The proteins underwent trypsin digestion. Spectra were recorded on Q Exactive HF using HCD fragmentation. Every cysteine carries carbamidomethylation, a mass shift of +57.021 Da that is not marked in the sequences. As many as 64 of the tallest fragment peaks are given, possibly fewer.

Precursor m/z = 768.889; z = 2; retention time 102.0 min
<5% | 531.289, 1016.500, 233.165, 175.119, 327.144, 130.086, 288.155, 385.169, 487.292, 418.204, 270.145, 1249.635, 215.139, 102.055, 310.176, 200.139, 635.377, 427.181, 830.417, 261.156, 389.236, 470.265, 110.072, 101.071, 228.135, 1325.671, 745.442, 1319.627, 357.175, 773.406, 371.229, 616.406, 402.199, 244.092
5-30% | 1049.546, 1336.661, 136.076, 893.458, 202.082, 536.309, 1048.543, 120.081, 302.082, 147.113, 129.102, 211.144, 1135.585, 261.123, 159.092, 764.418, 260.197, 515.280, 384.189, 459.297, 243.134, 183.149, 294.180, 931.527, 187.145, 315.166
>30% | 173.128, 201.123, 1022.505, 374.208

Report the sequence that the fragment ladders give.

Since the precursor at m/z 768.889 has charge 2+, its neutral mass is 1535.763 Da.

Series: y; read from: C-terminus; start: water plus a proton (19.018):
y1 147.113: +128.095 = K
y2 260.197: +113.084 = L/I
y3 389.236: +129.039 = E
y4 536.309: +147.073 = F
y5 635.377: +99.068 = V
y6 764.418: +129.041 = E
y7 893.458: +129.040 = E
y8 1022.505: +129.047 = E
y9 1135.585: +113.080 = L/I
y10 1249.635: +114.050 = N
y11 1336.661: +87.026 = S
From the last y ion to the intact peptide (MH+): 200.11 = a gap that could be L/I + S, or T + V

From a start of one proton (1.007), the b ions read from the N-terminal end:
b2 201.123: +200.116 = a gap that could be L/I + S, or T + V
b3 288.155: +87.032 = S
b4 402.199: +114.044 = N
b5 515.280: +113.081 = L/I

These steps get as far as [200.116]SNLEEEVFELK, leaving the gaps open. L stands for leucine or isoleucine, which have the same mass.

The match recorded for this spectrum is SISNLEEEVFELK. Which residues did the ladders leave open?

200.116 Da is SI, whose residues add up to 200.116.
Peptide mass: 1535.772 Da (calculated).

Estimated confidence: fairly confident
Annotated peaks: 147.113 is y1; 260.197 is y2; 389.236 is y3; 536.309 is y4; 635.377 is y5; 764.418 is y6; 893.458 is y7; 1022.505 is y8; 1135.585 is y9; 1249.635 is y10; 1336.661 is y11; 201.123 is b2; 288.155 is b3; 402.199 is b4; 515.280 is b5; 129.102 is y1-H2O; 130.086 is y1-NH3; 371.229 is y3-H2O; 1319.627 is y11-NH3; 270.145 is b3-H2O; 384.189 is b4-H2O; 385.169 is b4-NH3; 173.128 is a2; 200.139 is NL-CO internal; 202.082 is SN internal; 215.139 is LE-CO internal; 228.135 is NL internal; 243.134 is LE internal; 315.166 is ISN internal; 357.175 is NLE internal; 102.055 is immonium E; 120.081 is immonium F